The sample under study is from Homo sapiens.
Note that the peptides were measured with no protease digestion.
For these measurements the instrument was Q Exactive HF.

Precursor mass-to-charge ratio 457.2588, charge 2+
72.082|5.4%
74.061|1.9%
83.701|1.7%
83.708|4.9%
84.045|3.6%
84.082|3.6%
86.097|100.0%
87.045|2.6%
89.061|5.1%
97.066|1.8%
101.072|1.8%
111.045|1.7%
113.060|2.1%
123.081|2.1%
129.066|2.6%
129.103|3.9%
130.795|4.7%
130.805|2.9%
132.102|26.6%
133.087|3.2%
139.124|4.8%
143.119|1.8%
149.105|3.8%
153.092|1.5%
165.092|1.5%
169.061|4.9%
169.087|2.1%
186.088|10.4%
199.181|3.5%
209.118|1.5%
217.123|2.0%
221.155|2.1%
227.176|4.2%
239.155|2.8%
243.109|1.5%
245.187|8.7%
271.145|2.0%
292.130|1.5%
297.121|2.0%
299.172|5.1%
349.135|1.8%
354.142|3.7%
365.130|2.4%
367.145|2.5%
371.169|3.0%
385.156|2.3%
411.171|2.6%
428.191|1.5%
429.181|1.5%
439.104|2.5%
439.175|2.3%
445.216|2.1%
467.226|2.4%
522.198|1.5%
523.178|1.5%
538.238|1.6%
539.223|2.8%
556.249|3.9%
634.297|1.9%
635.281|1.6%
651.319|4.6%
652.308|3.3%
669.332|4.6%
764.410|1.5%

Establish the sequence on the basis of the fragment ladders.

With m/z 457.2588 and charge 2+, the precursor has a neutral mass of 912.503 Da.

In the b series, reading runs from the N-terminus and begins at a proton (1.007):
b2 186.088: +185.081 = a gap that fits A + N, or G + Q (order open)
b3 243.109: +57.021 = G
b4 371.169: +128.060 = Q
b5 428.191: +57.022 = G
b6 556.249: +128.058 = Q
b7 669.332: +113.083 = L/I
Final b -> MH+ less water: 226.17 = a gap consistent with L/I + L/I

From these steps alone: <gap 185.081>GQGQL<gap 226.17>. Each L may be isoleucine.

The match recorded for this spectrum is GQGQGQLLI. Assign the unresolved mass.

185.081: GQ, 185.080 by calculation
226.17: LI, 226.168 by calculation
Whole peptide: calculated 912.503 Da, measured 912.503.

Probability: 99%
Matched peaks: 84.05 immonium Q-NH3; 86.10 immonium L/I; 101.07 immonium Q; 132.10 y1; 169.06 b2-NH3; 186.09 b2; 227.18 y2-H2O; 243.11 b3; 245.19 y2; 299.17 int GQL; 354.14 b4-NH3; 371.17 b4; 428.19 b5; 538.24 b6-H2O; 539.22 b6-NH3; 556.25 b6; 651.32 b7-H2O; 652.31 b7-NH3; 669.33 b7; 764.41 b8-H2O